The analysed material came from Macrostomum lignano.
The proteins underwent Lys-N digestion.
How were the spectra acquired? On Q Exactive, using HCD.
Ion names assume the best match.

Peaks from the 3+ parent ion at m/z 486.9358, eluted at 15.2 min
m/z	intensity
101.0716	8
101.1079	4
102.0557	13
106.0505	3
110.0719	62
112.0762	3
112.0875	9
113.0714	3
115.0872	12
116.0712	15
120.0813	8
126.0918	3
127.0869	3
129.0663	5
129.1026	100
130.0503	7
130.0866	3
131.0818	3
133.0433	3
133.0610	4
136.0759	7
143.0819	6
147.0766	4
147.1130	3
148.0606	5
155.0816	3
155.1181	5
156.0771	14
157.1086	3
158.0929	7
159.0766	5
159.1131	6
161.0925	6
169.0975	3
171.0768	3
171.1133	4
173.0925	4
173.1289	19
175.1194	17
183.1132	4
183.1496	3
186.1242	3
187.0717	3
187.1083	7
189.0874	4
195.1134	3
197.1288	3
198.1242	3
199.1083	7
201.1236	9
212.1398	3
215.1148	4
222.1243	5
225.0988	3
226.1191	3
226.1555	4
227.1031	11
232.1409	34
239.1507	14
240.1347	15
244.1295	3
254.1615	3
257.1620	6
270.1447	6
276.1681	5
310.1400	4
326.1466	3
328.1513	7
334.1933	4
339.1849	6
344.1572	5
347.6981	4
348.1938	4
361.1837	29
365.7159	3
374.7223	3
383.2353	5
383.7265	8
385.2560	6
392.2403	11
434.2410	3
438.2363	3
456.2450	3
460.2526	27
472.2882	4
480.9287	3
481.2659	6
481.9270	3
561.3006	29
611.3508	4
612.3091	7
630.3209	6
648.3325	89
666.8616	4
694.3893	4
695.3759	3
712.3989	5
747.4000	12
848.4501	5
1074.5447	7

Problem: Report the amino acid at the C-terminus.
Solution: R (arginine).

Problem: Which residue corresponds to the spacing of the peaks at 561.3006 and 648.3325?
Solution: The residue matching the gap of 87.0319 is serine (S), residue mass 87.0320.

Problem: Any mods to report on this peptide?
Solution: No, nothing to report.

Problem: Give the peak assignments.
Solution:
| m/z | ion |
|---|---|
| 175.1194 | y1 |
| 232.1409 | y2 |
| 361.1837 | y3 |
| 460.2526 | y4 |
| 561.3006 | y5 |
| 648.3325 | y6 |
| 747.4000 | y7 |
| 848.4501 | y8 |
| 1074.5447 | y10 |
| 257.1620 | b2 |
| 385.2560 | b3 |
| 611.3508 | b5 |
| 712.3989 | b6 |
| 157.1086 | y1-H2O |
| 158.0929 | y1-NH3 |
| 215.1148 | y2-NH3 |
| 344.1572 | y3-NH3 |
| 630.3209 | y6-H2O |
| 239.1507 | b2-H2O |
| 240.1347 | b2-NH3 |
| 694.3893 | b6-H2O |
| 695.3759 | b6-NH3 |
| 347.6981 | b6-H2O++ |
| 348.1938 | b6-NH3++ |
| 101.1079 | a1 |
| 480.9287 | precursor-H2O+++ |
| 481.2659 | precursor-NH3+++ |
| 310.1400 | internal PET-H2O |
| 328.1513 | internal PET |
| 456.2450 | internal KPET |
| 101.0716 | imm. Q |
| 102.0557 | imm. E |
| 112.0875 | imm. R-NH3 |

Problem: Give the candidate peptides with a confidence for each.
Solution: KQKPETVSTVEGR (0.99)

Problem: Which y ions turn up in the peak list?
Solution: y1, y2, y3, y4, y5, y6, y7, y8 and y10.

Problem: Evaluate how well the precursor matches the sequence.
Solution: Error +1.2 ppm vs. calculated m/z 486.9352.

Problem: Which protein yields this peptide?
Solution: non-specific serine/threonine protein kinase (BOX15_Mlig034205g3, A0A267EX76), residues 885 to 897; number of other genes with the same peptide: 2.